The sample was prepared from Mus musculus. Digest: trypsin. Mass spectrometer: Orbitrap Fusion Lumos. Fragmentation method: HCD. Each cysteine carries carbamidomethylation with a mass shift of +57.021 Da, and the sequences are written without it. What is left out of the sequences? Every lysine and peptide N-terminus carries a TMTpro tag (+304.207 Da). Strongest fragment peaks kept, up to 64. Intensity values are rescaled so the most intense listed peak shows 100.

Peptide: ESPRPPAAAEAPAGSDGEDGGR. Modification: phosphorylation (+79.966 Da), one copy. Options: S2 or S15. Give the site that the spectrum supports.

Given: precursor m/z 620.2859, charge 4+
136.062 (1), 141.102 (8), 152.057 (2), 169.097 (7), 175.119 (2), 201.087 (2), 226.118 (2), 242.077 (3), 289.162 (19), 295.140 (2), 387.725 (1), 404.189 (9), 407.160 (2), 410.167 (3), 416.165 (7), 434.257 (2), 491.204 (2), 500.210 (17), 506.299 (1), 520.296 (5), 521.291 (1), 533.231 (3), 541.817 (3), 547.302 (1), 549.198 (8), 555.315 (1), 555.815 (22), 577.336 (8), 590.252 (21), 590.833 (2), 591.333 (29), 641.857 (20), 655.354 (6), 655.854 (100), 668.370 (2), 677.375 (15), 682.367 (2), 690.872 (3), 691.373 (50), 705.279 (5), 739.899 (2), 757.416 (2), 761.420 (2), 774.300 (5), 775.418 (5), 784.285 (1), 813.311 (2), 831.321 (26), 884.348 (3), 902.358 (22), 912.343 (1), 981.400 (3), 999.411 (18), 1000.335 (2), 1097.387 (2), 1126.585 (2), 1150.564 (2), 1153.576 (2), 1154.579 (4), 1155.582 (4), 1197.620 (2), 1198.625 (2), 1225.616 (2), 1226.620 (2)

Compatible with b9++ at 591.333, b10++ at 655.854 and b11++ at 691.373: S15. Not compatible: S2. The answer is S15, corresponding to ESPRPPAAAEAPAGS(ph)DGEDGGR.

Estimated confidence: almost certain
Peak labels: 175.119 [y1]; 289.162 [y3]; 404.189 [y4]; 533.231 [y5]; 590.252 [y6]; 705.279 [y7]; 1000.335 [y10]; 1097.387 [y11]; 549.198 [y11++]; 434.257 [b1]; 521.291 [b2]; 387.725 [b4++]; 520.296 [b7++]; 555.815 [b8++]; 591.333 [b9++]; 655.854 [b10++]; 691.373 [b11++]; 739.899 [b12++]; 775.418 [b13++]; 774.300 [y8-H3PO4]; 831.321 [y9-H3PO4]; 416.165 [y9-H3PO4++]; 902.358 [y10-H3PO4]; 999.411 [y11-H3PO4]; 500.210 [y11-H3PO4++]; 757.416 [b4-NH3]; 547.302 [b8-NH3++]; 682.367 [b11-H2O++]; 141.102 [int. PA-CO]; 169.097 [int. PA]; 201.087 [int. AE]; 226.118 [int. PAG]